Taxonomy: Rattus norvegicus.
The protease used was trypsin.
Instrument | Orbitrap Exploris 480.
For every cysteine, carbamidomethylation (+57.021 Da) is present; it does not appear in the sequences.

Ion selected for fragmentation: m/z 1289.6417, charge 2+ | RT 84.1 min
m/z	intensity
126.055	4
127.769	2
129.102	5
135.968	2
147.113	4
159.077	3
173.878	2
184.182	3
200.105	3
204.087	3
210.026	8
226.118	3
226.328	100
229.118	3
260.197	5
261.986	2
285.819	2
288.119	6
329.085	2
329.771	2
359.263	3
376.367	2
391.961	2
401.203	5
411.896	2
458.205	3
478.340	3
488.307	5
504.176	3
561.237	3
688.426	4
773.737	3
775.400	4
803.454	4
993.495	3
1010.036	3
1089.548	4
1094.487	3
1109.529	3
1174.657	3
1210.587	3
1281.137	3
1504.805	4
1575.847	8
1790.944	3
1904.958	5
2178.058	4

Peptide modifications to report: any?
No, none to report.

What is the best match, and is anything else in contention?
{"ASEICLDDVATTEKELDTVEVLK": "almost certain"}

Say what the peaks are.
1575.847  y14+
288.119  b3+
260.197  y2+
1904.958  y17+
129.102  y1-H2O+
488.307  y4+
401.203  b4+
2178.058  y19+
1504.805  y13+
688.426  y6+
1089.548  y19++
147.113  y1+
803.454  y7+
561.237  b5+
1210.587  y21++
1281.137  parent-NH3++
504.176  CLDD internal
359.263  y3+
159.077  b2+

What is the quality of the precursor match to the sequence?
Since the calculated m/z is 1289.6438, the error works out to -1.7 ppm.

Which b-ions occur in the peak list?
b2, b3, b4 and b5.

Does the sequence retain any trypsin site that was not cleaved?
The chain stayed uncut after K14, which makes 1.